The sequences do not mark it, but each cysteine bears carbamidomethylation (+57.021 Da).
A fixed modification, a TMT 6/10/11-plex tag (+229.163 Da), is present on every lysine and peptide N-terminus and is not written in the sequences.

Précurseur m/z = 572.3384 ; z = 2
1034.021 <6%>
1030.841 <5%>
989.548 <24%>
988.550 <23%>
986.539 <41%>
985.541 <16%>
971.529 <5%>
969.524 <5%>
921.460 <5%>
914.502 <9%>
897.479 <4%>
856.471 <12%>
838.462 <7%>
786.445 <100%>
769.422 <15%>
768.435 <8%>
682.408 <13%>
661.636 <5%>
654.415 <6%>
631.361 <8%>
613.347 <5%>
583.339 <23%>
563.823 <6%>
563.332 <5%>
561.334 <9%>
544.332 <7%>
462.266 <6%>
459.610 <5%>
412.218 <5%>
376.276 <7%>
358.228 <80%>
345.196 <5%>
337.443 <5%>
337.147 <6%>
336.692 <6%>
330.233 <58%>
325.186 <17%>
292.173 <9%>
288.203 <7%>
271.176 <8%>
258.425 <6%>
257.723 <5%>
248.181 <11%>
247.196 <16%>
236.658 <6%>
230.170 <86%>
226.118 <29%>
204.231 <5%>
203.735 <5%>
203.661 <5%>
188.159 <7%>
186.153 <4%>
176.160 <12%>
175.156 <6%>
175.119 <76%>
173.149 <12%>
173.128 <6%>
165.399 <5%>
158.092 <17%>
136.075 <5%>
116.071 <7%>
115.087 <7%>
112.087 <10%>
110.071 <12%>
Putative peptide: QPQVSSLR
How sure: 99%
Other contenders: n/a
Mods: only the fixed ones
Error: +1.0 ppm
Backbone bonds with an ion: 6 of 7
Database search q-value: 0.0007
Protein's organism: Mus musculus
Residues whose order the peaks leave open: none
Annotated peaks: y7 (786.445), whole tag (230.170), b1 (358.228), y1 (175.119), a1 (330.233), PQ internal (226.118), b3 (583.339), y1-NH3 (158.092), PQV internal (325.186), y7-NH3 (769.422), b4 (682.408), b6 (856.471), R-NH3 immonium (112.087), y5 (561.334), y7-H2O (768.435), y2-NH3 (271.176), b6-H2O (838.462), y2 (288.203), p-NH3++ (563.823), y4 (462.266), a4 (654.415), PQVS internal (412.218), p-H2O++ (563.332), y6++ (345.196)

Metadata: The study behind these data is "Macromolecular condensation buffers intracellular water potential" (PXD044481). The material is from Mus musculus. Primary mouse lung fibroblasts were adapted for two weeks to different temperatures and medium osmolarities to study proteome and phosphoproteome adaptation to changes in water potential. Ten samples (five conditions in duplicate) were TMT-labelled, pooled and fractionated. Lysis in urea, Lys-C/trypsin digestion, TMT10plex labelling, pooled, basic pH reverse-phase fractionation into 18 fractions, nanoLC-MS/MS on Q Exactive Plus, data-dependent acquisition. Experimental condition: material: primary lung fibroblasts; tmt channels: control, hypoosmotic, hyperosmotic, low temperature, high temperature (duplicates) mixed in one run. Digestion was done with trypsin. For these spectra the fragmentation method was HCD.